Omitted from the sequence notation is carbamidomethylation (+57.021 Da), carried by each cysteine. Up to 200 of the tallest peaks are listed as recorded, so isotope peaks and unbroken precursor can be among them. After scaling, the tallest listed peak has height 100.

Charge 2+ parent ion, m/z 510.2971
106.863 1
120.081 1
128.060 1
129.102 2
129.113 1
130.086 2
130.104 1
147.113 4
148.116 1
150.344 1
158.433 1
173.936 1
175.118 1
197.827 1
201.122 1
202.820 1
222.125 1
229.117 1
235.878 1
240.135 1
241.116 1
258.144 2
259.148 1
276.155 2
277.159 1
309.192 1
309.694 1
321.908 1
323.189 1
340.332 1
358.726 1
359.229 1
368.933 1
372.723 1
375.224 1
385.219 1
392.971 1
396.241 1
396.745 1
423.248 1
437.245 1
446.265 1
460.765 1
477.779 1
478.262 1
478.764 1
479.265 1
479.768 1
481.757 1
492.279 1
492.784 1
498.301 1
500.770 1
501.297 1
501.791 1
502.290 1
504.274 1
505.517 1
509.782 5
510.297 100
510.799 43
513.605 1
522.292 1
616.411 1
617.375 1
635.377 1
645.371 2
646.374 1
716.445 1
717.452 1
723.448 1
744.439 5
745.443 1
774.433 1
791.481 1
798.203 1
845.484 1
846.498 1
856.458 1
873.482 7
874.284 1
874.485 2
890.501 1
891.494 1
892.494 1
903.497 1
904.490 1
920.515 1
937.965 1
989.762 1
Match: VERLFVEK
Assignment confidence: very strong
Other candidates: none found
Calculated mass: 1018.5811 Da | Share of listed intensity explained: 92% | Stretches of unproven order: none
Peak annotations:
  120.081 immonium F
  129.102 y1-H2O+
  129.113 immonium R
  130.086 y1-NH3+
  130.104 y1-H2O+ isotope
  147.113 y1+
  148.116 y1+ isotope
  201.122 a2+
  229.117 b2+
  258.144 y2-H2O+
  259.148 y2-H2O+ isotope
  276.155 y2+
  277.159 y2+ isotope
  323.189 b5++
  372.723 b6++
  375.224 y3+
  385.219 b3+
  396.241 y6++
  396.745 y6++ isotope
  437.245 b7++
  460.765 y7++
  498.301 b4+
  501.297 precursor-H2O++
  510.297 precursor++
  510.799 precursor++ isotope
  522.292 y4+
  617.375 a5+
  635.377 y5+
  645.371 b5+
  646.374 b5+ isotope
  716.445 a6+
  717.452 a6+ isotope
  744.439 b6+
  745.443 b6+ isotope
  791.481 y6+
  845.484 a7+
  856.458 b7-NH3+
  873.482 b7+
  874.485 b7+ isotope
  903.497 y7-NH3+
  920.515 y7+

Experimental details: The sample: run type: standard. Acquired with HCD fragmentation. Sample: chemically synthesised peptides.